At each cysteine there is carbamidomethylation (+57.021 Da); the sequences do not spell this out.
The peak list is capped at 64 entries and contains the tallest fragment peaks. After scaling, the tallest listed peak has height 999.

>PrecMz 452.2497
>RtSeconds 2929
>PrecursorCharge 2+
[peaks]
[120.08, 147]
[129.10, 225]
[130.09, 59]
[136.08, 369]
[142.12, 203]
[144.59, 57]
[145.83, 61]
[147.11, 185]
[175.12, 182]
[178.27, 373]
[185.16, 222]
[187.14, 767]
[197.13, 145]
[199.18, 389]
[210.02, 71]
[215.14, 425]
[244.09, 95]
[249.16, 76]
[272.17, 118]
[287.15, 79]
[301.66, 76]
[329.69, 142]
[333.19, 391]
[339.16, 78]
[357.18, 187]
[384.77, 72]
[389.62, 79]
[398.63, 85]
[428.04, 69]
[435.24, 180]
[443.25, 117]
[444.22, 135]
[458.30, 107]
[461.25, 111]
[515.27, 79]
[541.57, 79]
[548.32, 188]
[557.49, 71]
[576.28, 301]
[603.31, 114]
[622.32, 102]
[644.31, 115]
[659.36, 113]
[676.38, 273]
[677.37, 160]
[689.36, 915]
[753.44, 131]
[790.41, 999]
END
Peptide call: ITLDQWK
Confidence in the match: near certain, 99%
Mods: none
Formula: C42H66N10O12
Calculated mass: 902.4862 Da
Backbone bonds with an ion: 6 of 6
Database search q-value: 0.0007
Protein: Centrin-4 (Cetn4, Q8K4K1)
Protein positions: 7-13
Species: Mus musculus
Neutral mass: 902.485 Da
Residues whose order the peaks leave open: none
Fragment annotation: {"129.10": "y1-H2O", "130.09": "y1-NH3", "147.11": "y1", "187.14": "a2", "197.13": "b2-H2O", "215.14": "b2", "244.09": "int(DQ)", "333.19": "y2", "357.18": "int(LDQ)", "443.25": "b4", "444.22": "y3-NH3", "461.25": "y3", "576.28": "y4", "689.36": "y5", "790.41": "y6"}

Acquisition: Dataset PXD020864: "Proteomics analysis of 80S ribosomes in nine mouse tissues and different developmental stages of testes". The analysed material came from Mus musculus. The sample: material: testis; time: adult; extract: 80S ribosome (monosome) proteins. Protease: trypsin. The instrument was Orbitrap Fusion Lumos, and the fragmentation method was HCD.